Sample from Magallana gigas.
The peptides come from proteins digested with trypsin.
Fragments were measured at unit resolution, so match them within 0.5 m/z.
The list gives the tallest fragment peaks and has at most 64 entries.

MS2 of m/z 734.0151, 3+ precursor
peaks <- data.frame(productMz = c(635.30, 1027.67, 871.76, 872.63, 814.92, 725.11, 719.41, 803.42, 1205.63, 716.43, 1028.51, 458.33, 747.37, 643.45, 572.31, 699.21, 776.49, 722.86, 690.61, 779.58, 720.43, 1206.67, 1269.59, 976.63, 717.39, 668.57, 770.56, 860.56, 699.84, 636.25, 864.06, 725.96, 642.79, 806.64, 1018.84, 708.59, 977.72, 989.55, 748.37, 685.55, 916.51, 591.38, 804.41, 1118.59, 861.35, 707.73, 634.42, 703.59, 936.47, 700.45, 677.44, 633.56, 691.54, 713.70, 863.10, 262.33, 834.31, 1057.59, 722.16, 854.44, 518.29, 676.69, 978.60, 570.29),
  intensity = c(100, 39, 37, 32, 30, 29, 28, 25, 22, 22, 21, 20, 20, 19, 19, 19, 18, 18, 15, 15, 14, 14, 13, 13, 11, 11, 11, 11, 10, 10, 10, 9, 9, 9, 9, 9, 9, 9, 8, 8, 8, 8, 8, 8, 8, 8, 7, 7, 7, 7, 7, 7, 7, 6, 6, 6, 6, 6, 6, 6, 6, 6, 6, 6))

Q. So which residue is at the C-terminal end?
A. K = lysine.

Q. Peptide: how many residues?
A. Residues: 19.

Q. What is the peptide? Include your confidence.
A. TNLHVTQTMEELC(+57.02)ANPDVK [firm]

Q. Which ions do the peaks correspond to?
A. {"1027.67": "b18++", "871.76": "b15++", "814.92": "b14++", "803.42": "y7", "458.33": "y4", "643.45": "y6", "572.31": "y5", "699.21": "b12++", "776.49": "b7-H2O", "690.61": "b12-H2O++", "779.58": "b13++", "770.56": "b13-H2O++", "642.79": "b11++", "916.51": "y8", "804.41": "y7 isotope", "936.47": "y16++", "863.10": "b15-H2O++"}

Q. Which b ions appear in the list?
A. b11, b12, b13, b14, b15 and b18.

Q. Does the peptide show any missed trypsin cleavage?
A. No.

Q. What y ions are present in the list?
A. y4, y5, y6, y7, y8 and y16.

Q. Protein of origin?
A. Long-chain-fatty-acid--CoA ligase (CGI_10007209, K1PUL2), residues 708 to 726; number of other genes with the same peptide: 8.